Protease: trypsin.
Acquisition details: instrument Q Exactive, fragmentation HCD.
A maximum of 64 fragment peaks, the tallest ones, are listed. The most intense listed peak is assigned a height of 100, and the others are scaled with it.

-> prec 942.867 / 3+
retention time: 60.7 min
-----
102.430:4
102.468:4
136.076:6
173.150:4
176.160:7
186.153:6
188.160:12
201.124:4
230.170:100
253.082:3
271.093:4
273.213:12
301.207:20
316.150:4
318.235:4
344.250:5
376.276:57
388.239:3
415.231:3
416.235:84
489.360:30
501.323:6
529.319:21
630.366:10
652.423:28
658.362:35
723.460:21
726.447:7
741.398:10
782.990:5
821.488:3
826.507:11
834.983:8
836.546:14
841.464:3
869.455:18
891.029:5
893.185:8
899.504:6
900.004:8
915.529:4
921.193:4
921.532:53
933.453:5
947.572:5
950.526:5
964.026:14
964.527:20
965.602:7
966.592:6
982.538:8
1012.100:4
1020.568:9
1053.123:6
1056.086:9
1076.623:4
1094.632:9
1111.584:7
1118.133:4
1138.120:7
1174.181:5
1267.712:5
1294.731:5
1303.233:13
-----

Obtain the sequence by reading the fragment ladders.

The neutral mass calculated from the precursor m/z 942.867 and charge 3+ is 2825.579 Da.

From the C-terminus, the y series, with water plus one proton (19.018) as its origin:
y1 376.276: +357.258 = K(+229.16)
y2 489.360: +113.084 = L/I
y3 652.423: +163.063 = Y
y4 723.460: +71.037 = A
y5 836.546: +113.086 = L/I
y7 1094.632: +258.086 = perhaps E + E
Beyond the last y ion, up to the whole peptide (MH+): 1731.95 = residues left unassigned

b series from the N-terminal end, starting value H+ (1.007):
b1 301.207: +300.200 = A with the terminal +229.16
b2 416.235: +115.028 = D
b3 529.319: +113.084 = L/I
b4 658.362: +129.043 = E
b6 933.453: +275.091 = a gap that may be M(+15.99) + Q (this step gives no order)

From b 933.453, y 1094.632 and the neutral mass: 799.51 = residues left unassigned

These steps get as far as (tmt)-ADLE[275.091 Da][799.51 Da][258.086 Da]LAYLK(tmt), leaving the gaps open. Leu and Ile weigh the same, so both are written L.

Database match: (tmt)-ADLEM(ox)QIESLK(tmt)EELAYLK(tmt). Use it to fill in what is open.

M(ox)Q accounts for the 275.091 gap (calc. 275.094).
IESLK(tmt) accounts for the 799.51 gap (calc. 799.501).
EE accounts for the 258.086 gap (calc. 258.085).
Calculated mass 2825.570 Da; observed 2825.579 Da.

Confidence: 0.99
Interpreted peaks: 376.28 y1, 489.36 y2, 652.42 y3, 723.46 y4, 836.55 y5, 1094.63 y7, 726.45 y8(2+), 782.99 y9(2+), 826.51 y10(2+), 891.03 y11(2+), 947.57 y12(2+), 301.21 b1, 416.24 b2, 529.32 b3, 658.36 b4, 933.45 b6, 1076.62 y7-H2O, 741.40 b5-CH4SO, 869.46 b6-CH4SO, 982.54 b7-CH4SO, 1111.58 b8-CH4SO, 273.21 a1, 388.24 a2, 501.32 a3, 630.37 a4, 921.53 parent-CH4SO(3+), 201.12 int. SL, 136.08 immonium Y, 230.17 cleaved tag